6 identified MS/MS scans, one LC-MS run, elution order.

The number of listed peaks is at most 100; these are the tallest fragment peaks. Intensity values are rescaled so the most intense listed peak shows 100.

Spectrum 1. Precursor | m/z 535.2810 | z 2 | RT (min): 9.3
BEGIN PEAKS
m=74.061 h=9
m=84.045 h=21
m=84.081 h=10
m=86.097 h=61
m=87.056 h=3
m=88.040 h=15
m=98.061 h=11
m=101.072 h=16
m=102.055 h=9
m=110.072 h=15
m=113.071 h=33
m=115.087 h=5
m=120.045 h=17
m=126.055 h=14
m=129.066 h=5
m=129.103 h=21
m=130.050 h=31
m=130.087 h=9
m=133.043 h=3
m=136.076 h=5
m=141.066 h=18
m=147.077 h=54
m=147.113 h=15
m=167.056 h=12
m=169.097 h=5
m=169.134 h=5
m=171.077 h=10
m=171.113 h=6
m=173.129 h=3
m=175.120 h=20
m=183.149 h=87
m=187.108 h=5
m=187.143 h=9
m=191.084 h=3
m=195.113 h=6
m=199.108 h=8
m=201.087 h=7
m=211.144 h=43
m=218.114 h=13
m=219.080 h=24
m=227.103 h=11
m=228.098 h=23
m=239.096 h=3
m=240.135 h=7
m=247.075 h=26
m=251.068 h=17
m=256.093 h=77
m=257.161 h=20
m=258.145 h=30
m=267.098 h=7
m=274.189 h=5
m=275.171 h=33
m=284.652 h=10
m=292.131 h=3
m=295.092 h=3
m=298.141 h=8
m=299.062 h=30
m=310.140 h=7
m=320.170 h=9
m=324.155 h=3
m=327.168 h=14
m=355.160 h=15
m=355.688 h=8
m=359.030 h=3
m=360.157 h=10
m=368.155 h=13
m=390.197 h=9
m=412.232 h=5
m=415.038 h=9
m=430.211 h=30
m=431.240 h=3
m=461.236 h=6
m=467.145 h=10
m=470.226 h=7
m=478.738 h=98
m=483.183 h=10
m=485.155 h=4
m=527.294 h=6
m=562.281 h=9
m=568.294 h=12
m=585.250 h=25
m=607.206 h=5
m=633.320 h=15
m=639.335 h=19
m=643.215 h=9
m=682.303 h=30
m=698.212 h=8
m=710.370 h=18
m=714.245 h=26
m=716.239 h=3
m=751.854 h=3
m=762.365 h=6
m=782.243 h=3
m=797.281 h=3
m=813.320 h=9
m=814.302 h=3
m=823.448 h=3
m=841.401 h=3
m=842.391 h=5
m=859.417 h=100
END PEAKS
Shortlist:
* LPPEATADQK 99%
Precursor mass error: +2.2 ppm
Annotated peaks: 859.417 y8, 478.738 y9 2+, 183.149 a2, 86.097 imm(L/I), 211.144 b2, 275.171 y2, 258.145 y2-NH3, 430.211 y8 2+, 585.250 internal PEATAD, 129.103 y1-H2O, 84.045 imm(E-H2O), 257.161 y2-H2O, 101.072 imm(Q), 147.113 y1, 633.320 y6, 88.040 imm(D), 84.081 imm(K-NH3), 390.197 y3, 562.281 y5, 102.055 imm(E), 130.087 y1-NH3, 74.061 imm(T), 298.141 internal PEA, 470.226 y9-NH3 2+, 461.236 y4, 762.365 y7, 842.391 y8-NH3, 324.155 internal PPE, 841.401 y8-H2O

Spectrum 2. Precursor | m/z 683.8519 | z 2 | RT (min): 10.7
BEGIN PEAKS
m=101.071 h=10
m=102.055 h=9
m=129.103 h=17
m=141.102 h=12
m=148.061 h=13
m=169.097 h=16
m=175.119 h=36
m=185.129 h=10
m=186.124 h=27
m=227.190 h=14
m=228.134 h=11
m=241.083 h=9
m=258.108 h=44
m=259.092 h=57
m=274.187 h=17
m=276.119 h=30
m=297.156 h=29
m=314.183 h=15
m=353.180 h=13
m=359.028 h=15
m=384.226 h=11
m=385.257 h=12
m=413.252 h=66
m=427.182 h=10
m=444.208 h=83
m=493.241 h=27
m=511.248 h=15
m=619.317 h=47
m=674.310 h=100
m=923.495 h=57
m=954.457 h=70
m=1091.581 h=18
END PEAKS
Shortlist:
* GKQVPGPTSAPAQE 90%
Precursor mass error: +0.3 ppm
Annotated peaks: 444.208 y4, 954.457 y10, 413.252 b4, 923.495 b10, 259.092 y2-NH3, 258.108 y2-H2O, 276.119 y2, 297.156 b3-NH3, 186.124 b2, 1091.581 b12, 169.097 b2-NH3, 314.183 b3, 511.248 internal PGPTSA, 148.061 y1, 353.180 internal PGPT, 385.257 a4, 228.134 internal QV, 101.071 imm(Q), 427.182 y4-NH3, 102.055 imm(E)

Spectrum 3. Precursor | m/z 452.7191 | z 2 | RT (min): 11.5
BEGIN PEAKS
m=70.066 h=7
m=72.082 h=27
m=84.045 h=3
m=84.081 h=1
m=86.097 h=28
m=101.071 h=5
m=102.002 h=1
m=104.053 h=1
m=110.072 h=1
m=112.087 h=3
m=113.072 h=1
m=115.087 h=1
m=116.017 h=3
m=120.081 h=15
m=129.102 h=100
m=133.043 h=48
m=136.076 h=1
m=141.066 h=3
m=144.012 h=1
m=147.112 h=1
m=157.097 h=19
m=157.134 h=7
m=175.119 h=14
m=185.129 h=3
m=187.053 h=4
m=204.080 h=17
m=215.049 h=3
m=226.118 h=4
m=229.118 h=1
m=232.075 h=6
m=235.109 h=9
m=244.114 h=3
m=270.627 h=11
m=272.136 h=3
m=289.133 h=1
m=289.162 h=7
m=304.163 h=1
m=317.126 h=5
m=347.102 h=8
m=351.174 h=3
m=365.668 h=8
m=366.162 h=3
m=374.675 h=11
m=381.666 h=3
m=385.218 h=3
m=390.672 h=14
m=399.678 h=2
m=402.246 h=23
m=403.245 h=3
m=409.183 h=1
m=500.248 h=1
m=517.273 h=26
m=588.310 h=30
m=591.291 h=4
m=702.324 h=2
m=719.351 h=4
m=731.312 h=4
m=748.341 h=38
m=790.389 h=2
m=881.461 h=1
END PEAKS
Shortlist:
* GVC[Carbamidomethyl]ADLNR 99%
Precursor mass error: +0.4 ppm
Annotated peaks: 129.102 a2, 133.043 imm(C(cam)), 748.341 y6, 588.310 y5, 86.097 imm(L/I), 72.082 imm(V), 517.273 y4, 402.246 y3, 157.097 b2, 204.080 internal C[Carbamidomethyl]A-CO, 175.119 y1, 374.675 y6 2+, 365.668 y6-H2O 2+, 347.102 internal C[Carbamidomethyl]AD, 289.162 y2, 232.075 internal C[Carbamidomethyl]A, 317.126 b3, 731.312 y6-NH3, 112.087 imm(R-NH3), 272.136 y2-NH3, 366.162 y6-NH3 2+, 385.218 y3-NH3, 289.133 a3, 229.118 internal DL, 500.248 y4-NH3

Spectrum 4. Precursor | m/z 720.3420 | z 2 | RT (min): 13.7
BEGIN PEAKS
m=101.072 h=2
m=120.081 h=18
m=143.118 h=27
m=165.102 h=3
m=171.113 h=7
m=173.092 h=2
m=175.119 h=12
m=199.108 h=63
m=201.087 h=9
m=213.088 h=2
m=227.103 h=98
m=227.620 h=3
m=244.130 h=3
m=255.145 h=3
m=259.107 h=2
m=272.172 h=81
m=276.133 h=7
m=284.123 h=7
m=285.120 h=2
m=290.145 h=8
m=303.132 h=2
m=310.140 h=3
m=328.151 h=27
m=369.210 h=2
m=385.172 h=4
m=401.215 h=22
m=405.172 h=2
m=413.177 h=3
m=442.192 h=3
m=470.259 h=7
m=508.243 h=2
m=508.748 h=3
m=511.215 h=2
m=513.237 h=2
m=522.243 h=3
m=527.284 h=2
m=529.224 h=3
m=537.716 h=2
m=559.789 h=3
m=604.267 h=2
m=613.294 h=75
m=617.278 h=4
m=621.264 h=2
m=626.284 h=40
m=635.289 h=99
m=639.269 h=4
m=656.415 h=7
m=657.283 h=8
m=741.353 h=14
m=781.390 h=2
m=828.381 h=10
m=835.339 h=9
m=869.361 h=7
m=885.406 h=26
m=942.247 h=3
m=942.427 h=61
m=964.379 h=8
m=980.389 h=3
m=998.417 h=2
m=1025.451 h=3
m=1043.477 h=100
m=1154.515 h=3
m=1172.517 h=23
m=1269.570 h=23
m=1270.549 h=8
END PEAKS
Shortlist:
* GLPETGGSQPDEPR 99%
Precursor mass error: +0.4 ppm
Annotated peaks: 1043.477 y10, 635.289 y12 2+, 227.103 internal PE, 272.172 y2, 613.294 y5, 199.108 internal PE-CO, 942.427 y9, 626.284 y12-H2O 2+, 328.151 internal PET, 143.118 a2, 885.406 y8, 1172.517 y11, 1269.570 y12, 401.215 y3, 741.353 y6, 175.119 y1, 828.381 y7, 171.113 b2, 385.172 internal PETG, 522.243 y10 2+, 1154.515 y11-H2O, 310.140 internal PET-H2O, 255.145 y2-NH3, 529.224 internal PETGGS, 442.192 internal PETGG, 101.072 imm(Q), 303.132 internal TGGS, 513.237 y10-H2O 2+, 213.088 internal PD

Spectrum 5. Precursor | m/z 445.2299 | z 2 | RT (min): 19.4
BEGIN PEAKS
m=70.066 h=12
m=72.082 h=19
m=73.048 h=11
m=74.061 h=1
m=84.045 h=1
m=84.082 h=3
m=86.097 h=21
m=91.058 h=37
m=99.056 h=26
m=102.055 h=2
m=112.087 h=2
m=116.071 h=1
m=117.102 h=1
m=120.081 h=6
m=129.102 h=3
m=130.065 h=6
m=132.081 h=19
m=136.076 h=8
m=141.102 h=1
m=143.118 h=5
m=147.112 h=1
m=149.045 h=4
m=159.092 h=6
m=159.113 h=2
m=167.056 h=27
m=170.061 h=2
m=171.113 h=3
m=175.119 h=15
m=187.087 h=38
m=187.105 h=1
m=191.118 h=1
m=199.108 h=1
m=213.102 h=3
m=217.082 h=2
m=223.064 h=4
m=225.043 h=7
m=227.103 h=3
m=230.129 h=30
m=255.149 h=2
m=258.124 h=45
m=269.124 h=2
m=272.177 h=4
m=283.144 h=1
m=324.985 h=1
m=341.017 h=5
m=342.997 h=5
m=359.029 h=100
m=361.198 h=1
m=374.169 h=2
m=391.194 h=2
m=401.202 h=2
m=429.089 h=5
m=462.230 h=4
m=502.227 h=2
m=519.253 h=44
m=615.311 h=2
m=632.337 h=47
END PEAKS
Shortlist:
* AWLGASER 99%
Precursor mass error: -0.1 ppm
Annotated peaks: 632.337 y6, 258.124 b2, 519.253 y5, 230.129 a2, 86.097 imm(L/I), 175.119 y1, 159.092 imm(W), 462.230 y4, 112.087 imm(R-NH3), 374.169 y3-NH3, 391.194 y3, 401.202 y7-NH3 2+, 102.055 imm(E), 502.227 y5-NH3, 615.311 y6-NH3, 84.045 imm(E-H2O)

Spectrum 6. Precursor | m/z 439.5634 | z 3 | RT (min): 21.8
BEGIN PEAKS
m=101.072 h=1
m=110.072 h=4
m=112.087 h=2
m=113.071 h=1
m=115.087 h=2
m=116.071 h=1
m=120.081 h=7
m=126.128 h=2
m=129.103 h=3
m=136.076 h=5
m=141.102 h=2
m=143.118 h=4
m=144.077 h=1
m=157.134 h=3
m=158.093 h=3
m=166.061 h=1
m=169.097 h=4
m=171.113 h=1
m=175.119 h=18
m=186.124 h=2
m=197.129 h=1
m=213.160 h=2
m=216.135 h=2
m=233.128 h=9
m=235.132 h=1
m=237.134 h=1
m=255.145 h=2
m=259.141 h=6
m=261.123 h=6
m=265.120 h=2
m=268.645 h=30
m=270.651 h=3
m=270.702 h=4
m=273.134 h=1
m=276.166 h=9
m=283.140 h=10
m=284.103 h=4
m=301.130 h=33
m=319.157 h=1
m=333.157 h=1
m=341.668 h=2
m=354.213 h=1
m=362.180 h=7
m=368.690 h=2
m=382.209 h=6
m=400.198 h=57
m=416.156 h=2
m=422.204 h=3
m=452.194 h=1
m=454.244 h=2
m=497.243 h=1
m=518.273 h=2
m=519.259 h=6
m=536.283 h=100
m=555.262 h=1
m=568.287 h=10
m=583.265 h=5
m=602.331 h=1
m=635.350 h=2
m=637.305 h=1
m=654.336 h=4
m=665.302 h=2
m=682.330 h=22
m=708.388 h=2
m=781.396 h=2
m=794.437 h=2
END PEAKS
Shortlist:
* YHVPANVPYTR 99%
Precursor mass error: +0.8 ppm
Annotated peaks: 536.283 y4, 400.198 b3, 301.130 b2, 268.645 y4 2+, 682.330 b6, 175.119 y1, 283.140 internal PAN, 568.287 b5, 233.128 internal PY-CO, 276.166 y2, 382.209 internal VPAN, 519.259 y4-NH3, 261.123 internal PY, 259.141 y2-NH3, 136.076 imm(Y), 110.072 imm(H), 169.097 internal PA, 654.336 a6, 422.204 y3-NH3, 158.093 y1-NH3, 665.302 b6-NH3, 141.102 internal PA-CO, 341.668 b6 2+, 635.350 y5, 518.273 y4-H2O, 265.120 internal YT, 781.396 b7, 112.087 imm(R-NH3), 237.134 internal HV, 273.134 a2, 333.157 b6-NH3 2+, 197.129 internal VP

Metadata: Taxonomy: Myxococcus xanthus DK 1622. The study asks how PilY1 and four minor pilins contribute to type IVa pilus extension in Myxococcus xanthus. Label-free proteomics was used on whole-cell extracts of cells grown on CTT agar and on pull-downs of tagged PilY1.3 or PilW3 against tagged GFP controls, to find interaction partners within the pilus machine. Recorded for this sample: strain: DK1622 derivative. Proteolytic enzyme: trypsin. Data acquired on Q Exactive.